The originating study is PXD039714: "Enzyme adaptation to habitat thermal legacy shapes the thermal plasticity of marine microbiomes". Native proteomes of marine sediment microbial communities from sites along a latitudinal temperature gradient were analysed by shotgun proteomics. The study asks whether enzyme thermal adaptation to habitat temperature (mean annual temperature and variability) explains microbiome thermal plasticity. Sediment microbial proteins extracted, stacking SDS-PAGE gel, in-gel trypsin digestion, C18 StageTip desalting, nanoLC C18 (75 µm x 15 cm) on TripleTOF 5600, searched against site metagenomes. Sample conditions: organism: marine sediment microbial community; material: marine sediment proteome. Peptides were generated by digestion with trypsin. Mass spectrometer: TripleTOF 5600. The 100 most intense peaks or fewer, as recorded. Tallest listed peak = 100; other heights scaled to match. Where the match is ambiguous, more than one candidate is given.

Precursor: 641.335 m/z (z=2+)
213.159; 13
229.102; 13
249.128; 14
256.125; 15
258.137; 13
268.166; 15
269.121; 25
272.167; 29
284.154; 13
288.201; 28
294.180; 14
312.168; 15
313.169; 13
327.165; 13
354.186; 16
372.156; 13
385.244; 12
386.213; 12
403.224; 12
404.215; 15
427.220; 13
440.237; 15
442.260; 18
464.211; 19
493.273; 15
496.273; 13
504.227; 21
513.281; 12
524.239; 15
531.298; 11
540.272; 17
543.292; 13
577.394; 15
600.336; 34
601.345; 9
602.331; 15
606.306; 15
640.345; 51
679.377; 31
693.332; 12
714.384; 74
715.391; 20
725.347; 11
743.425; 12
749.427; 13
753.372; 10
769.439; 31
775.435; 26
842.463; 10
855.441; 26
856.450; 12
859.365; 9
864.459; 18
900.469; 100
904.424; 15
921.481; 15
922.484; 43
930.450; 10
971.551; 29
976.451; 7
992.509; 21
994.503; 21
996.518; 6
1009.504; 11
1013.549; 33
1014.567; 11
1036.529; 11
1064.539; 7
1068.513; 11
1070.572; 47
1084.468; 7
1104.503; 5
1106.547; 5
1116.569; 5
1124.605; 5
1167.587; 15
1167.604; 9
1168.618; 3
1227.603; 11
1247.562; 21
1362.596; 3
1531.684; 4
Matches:
1. NPGLWNSQLPR (confident)
PTMs: none; Chemical formula: C57H88N18O16; Calculated mass: 1280.6626 Da; Matched intensity: 29%; Backbone bonds with an ion: 7 of 10; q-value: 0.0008; Measured neutral mass: 1280.655 Da; Order not fixed by the main ion series: S7-L9, P10-R11
What each peak is: 269.121 [b3] | 272.167 [y2] | 496.273 [y4-NH3] | 600.336 [y5] | 714.384 [y6] | 715.391 [y6 iso1] | 900.469 [y7] | 992.509 [b9-H2O] | 996.518 [y8-NH3] | 1013.549 [y8] | 1070.572 [y9] | 1167.604 [y10]